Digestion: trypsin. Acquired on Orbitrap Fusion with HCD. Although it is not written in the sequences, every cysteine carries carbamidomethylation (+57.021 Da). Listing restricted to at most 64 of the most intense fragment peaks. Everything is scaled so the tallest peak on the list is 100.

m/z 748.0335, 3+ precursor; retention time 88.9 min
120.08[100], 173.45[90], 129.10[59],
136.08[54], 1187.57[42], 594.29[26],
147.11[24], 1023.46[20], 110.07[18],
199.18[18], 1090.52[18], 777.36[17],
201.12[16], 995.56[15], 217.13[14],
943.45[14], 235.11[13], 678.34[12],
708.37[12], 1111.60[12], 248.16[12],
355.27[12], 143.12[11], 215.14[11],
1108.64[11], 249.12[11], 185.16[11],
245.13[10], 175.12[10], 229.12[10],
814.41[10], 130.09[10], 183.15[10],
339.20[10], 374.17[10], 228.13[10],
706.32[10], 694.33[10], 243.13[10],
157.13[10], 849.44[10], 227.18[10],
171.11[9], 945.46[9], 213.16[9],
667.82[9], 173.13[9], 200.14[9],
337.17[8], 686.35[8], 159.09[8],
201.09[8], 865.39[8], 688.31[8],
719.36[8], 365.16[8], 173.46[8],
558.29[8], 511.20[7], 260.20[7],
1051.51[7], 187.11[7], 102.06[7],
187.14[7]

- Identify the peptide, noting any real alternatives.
  YCTVLASIFPFEQQFYTK, 99%

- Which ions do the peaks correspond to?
  147.11 y1 | 248.16 y2 | 558.29 y4 | 686.35 y5 | 814.41 y6 | 943.45 y7 | 1090.52 y8 | 1187.57 y9 | 594.29 y9²⁺ | 667.82 y10²⁺ | 129.10 y1-H2O | 130.09 y1-NH3 | 777.36 b7-H2O | 374.17 int(PFE) | 102.06 imm E | 120.08 imm F | 136.08 imm Y